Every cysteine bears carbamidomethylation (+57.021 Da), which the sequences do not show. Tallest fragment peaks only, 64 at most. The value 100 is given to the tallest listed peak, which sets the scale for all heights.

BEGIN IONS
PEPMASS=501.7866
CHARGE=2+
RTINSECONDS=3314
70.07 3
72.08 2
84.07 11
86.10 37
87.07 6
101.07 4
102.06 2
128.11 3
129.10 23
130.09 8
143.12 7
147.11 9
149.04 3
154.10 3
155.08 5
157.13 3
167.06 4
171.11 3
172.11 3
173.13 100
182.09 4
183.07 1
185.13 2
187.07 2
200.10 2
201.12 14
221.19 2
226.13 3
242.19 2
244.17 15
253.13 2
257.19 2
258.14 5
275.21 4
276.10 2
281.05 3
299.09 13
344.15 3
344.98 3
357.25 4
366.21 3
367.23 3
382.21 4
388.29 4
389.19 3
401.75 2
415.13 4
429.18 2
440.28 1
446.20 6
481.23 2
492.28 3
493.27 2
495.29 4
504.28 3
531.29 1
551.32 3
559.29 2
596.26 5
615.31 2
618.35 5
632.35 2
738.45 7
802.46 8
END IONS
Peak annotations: imm P = 70.07; imm L/I = 86.10; imm Q = 101.07; internal-IG-28 = 143.12; y1 = 147.11; internal-IG = 171.11; a2 = 173.13; b2 = 201.12; y2 = 244.17; b3 = 258.14; internal-QM[Oxidation] = 276.10; y3 = 357.25; internal-LQM[Oxidation] = 389.19; parent-17(2+) = 493.27; y4 = 504.28; y5-17 = 615.31; y5 = 632.35; y7-64 = 738.45; y7 = 802.46
Peptide: SIGLQM[Oxidation]LPK (99%)
Modifications: oxidation on M6
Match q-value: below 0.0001
Protein match: Anaerobic ribonucleoside-triphosphate reductase (nrdD, A0A0H2ZR20)
Residues: 154-162
Observed mass: 1001.559 Da
Stretches of unproven order: S1-I2

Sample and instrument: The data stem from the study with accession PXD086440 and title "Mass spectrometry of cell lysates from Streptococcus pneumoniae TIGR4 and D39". Organisms in this study: Streptococcus pneumoniae TIGR4 and Streptococcus pneumoniae D39. Conditions of this sample: strain: TIGR4; genotype: wild type; material: cell lysate; extract: size-exclusion fractions 4-5, >10 kDa, SDS-PAGE band. The digesting enzyme was trypsin. Spectra were acquired on Q Exactive HF.